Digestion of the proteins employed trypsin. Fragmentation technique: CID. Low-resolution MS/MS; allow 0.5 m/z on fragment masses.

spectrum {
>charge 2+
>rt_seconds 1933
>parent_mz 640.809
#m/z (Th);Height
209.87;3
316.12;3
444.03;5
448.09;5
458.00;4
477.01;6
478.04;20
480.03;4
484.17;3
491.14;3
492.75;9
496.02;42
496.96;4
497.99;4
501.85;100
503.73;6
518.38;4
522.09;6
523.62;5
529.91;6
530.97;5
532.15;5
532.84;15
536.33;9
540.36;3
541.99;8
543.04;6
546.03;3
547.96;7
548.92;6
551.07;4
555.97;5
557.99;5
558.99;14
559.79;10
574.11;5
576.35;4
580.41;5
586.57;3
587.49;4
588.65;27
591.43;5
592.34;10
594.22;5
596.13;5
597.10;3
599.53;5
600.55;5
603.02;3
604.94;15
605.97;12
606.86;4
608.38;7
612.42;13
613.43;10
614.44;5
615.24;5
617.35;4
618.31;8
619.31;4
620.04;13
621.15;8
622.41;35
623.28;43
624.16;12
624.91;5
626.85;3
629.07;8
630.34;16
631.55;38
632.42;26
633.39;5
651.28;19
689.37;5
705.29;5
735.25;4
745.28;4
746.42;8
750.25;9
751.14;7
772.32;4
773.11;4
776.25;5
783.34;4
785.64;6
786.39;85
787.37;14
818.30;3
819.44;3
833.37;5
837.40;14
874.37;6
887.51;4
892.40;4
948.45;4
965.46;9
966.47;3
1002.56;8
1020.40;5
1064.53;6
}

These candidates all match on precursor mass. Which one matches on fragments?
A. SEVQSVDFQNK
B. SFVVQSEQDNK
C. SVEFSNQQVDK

A, which is SEVQSVDFQNK. Ion matches (b and y): 15 for A, 4 for B and 6 for C.

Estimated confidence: 0.99
Annotated peaks: 631.55: p-H2O²⁺, 651.28: y5, 630.34: b6, 532.84: y9²⁺, 837.40: y7, 965.46: y8, 750.25: y6, 536.33: y4, 874.37: b8-H2O, 1064.53: y9, 1020.40: b9, 892.40: b8, 948.45: y8-NH3, 745.28: b7, 316.12: b3, 966.47: y8+i